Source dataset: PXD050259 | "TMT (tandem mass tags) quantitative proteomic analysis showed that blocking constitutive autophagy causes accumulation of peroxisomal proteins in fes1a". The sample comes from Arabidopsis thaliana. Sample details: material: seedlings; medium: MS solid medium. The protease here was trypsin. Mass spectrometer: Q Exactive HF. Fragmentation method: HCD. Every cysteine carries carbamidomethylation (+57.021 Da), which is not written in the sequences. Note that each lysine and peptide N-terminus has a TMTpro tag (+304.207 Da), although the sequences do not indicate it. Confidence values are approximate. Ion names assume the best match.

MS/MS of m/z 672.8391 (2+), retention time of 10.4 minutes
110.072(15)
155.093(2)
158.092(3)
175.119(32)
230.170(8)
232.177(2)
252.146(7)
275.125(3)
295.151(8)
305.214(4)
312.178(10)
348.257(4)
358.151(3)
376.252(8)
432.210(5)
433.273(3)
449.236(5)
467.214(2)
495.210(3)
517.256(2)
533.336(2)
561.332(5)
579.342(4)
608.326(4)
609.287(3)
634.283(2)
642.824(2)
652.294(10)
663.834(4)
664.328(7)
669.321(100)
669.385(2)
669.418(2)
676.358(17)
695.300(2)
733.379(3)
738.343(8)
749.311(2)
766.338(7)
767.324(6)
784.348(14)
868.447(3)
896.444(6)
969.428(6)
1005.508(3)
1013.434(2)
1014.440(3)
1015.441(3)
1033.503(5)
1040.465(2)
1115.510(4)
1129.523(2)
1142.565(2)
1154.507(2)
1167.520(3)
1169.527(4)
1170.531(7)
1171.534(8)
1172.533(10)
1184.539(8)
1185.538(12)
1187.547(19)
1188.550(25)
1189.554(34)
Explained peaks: 669.321 [y5], 175.119 [y1], 676.358 [b4], 110.072 [imm. H], 784.348 [y6], 652.294 [y5-NH3], 312.178 [y2], 376.252 [b1], 295.151 [y2-NH3], 664.328 [p-NH3^2+], 969.428 [y8], 767.324 [y6-NH3], 896.444 [b6], 561.332 [b3], 1033.503 [b7], 432.210 [y3-NH3], 449.236 [y3], 348.257 [a1], 305.214 [cleaved tag], 663.834 [p-H2O^2+], 275.125 [int. HH], 433.273 [b2], 358.151 [int. GYH], 868.447 [a6], 733.379 [b5], 1005.508 [a7], 495.210 [int. GYHH], 158.092 [y1-NH3], 517.256 [b7^2+], 533.336 [a3]
Best hit: AGQN[Deamidated]GYHHR (99%)
Monoisotopic mass: 1343.6655 Da; Intensity explained: 58%; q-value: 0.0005; Precursor neutral mass: 1343.664 Da